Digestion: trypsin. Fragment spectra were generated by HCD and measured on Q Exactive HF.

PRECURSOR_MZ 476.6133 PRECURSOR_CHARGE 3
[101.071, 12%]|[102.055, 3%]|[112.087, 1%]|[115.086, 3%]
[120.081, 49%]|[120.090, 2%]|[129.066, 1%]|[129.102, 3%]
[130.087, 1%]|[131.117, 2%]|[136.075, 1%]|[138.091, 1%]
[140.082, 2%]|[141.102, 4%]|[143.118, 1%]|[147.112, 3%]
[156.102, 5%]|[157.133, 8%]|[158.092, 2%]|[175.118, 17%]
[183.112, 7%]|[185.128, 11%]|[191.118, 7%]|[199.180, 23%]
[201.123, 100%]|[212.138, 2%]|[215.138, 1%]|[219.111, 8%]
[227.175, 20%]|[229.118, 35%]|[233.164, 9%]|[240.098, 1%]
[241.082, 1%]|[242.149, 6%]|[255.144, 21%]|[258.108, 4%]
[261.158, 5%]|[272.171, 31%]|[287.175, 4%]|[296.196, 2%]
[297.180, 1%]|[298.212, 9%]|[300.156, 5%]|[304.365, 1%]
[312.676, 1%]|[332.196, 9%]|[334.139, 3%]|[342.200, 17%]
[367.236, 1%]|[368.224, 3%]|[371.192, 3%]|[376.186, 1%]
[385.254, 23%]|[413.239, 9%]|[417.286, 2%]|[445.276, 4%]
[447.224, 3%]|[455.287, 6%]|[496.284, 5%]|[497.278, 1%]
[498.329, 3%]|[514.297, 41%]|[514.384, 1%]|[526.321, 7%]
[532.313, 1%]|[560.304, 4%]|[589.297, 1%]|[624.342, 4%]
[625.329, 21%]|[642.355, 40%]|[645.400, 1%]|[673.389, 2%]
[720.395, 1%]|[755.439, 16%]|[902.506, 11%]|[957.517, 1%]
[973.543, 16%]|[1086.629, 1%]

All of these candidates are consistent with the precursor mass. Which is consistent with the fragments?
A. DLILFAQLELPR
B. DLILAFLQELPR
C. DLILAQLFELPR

B. The b and y ion matches total 11 for A, 14 for B and 11 for C.

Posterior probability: 99%
Marked peaks:
101.071: immonium Q
102.055: immonium E
112.087: immonium R-NH3
120.081: immonium F
157.133: LA-CO internal
158.092: y1-NH3
175.118: y1
185.128: LA internal
191.118: AF-CO internal
199.180: LI-CO internal
201.123: a2
219.111: AF internal
227.175: LI internal
229.118: b2
233.164: FL-CO internal
240.098: QE-H2O internal
242.149: LQ internal
255.144: y2-NH3
258.108: QE internal
261.158: FL internal
272.171: y2
298.212: ILA internal
312.676: y5-H2O^2
332.196: LAF internal
342.200: b3
368.224: y3-NH3
371.192: LQE internal
385.254: y3
445.276: ILAF internal
455.287: b4
496.284: y4-H2O
498.329: a5
514.297: y4
526.321: b5
624.342: y5-H2O
625.329: y5-NH3
642.355: y5
673.389: b6
755.439: y6
902.506: y7
973.543: y8
1086.629: y9